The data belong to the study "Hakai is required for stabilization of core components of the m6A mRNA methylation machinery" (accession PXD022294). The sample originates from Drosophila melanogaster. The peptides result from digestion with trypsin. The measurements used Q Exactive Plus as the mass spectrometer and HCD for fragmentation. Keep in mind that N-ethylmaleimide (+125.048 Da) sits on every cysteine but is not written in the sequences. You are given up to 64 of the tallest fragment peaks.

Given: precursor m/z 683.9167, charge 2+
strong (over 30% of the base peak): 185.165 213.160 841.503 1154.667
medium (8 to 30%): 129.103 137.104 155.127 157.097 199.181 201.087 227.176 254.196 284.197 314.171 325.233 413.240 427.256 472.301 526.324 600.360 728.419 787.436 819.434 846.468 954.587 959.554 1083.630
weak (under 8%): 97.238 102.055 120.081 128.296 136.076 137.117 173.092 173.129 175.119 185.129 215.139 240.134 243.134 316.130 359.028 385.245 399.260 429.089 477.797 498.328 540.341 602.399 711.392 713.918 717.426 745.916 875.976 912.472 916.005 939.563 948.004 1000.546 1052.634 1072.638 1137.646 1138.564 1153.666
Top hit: VIAELLQQFAVK[Label:13C(6)15N(2)] (0.99)
Mods: a heavy SILAC label on K12
Chemical formula: C58[13C]6H107N13[15N]2O17
Calculated monoisotopic mass: 1365.8111 Da
Bond coverage: 10 of 11
Source protein: Phosphatidylinositol glycan anchor biosynthesis class T (PIG-T, Q9W3G0)
Position in protein: 68-79
Organism: Drosophila melanogaster
Explained peaks:
immonium E: 102.055
immonium F: 120.081
y_1-H2O: 137.117
y_1: 155.127
int. AE-CO: 173.092
int. IA: 185.129
a_2: 185.165
int. LL-CO: 199.181
int. AE: 201.087
b_2: 213.160
int. EL-CO: 215.139
int. LL: 227.176
int. EL: 243.134
y_2: 254.196
b_3: 284.197
int. IAE: 314.171
y_3: 325.233
a_4: 385.245
b_4: 413.240
int. IAEL: 427.256
y_4: 472.301
y_8++: 477.797
a_5: 498.328
b_5: 526.324
y_5: 600.360
y_6-NH3: 711.392
y_6: 728.419
y_7: 841.503
y_8: 954.587
y_9: 1083.630
y_10-NH3: 1137.646
y_10: 1154.667